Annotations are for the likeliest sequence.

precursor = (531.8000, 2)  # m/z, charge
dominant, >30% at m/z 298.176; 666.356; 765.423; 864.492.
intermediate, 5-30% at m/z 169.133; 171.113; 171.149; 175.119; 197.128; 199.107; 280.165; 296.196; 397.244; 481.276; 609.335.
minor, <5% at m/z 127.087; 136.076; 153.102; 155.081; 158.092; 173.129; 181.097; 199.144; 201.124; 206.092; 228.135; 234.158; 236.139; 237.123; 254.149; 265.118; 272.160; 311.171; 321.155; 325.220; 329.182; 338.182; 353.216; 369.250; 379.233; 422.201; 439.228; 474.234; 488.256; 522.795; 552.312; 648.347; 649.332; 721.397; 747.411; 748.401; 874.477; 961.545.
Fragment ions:
- y1 +R, 175.119
- y2 +Y, 338.182
- y3 +T, 439.228
- y4 +L, 552.312
- y5 +G, 609.335
- y6 +G, 666.356
- y7 +V, 765.423
- y8 +V, 864.492
- y9 +P, 961.545
- y9++, 481.276
- b2 +TP, 199.107
- b3 +V, 298.176
- b4 +V, 397.244
- y1-NH3, 158.092
- y2-NH3, 321.155
- y3-NH3, 422.201
- y6-H2O, 648.347
- y6-NH3, 649.332
- y7-H2O, 747.411
- y7-NH3, 748.401
- b2-H2O, 181.097
- b3-H2O, 280.165
- b4-H2O, 379.233
- a2, 171.113
- a4, 369.250
- p-H2O++, 522.795
- internal PV-CO, 169.133
- internal VV-CO, 171.149
- internal PV, 197.128
- internal VV, 199.144
- internal GGL, 228.135
- internal TY-CO, 237.123
- internal GLT-H2O, 254.149
- internal TY, 265.118
- internal GLT, 272.160
- internal PVV, 296.196
- internal GGLT, 329.182
- internal PVVG, 353.216
- imm Y, 136.076
Assignment: TPVVGGLTYR
Probability: 0.99
Not ruled out: none
Chemical formula: C48H79N13O14
Monoisotopic mass: 1061.5869 Da
Mass error: -1.4 ppm
Matched intensity: 95%
Cleavages seen: 9 of 9

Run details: Biological source: Homo sapiens. The spectra were recorded with HCD fragmentation.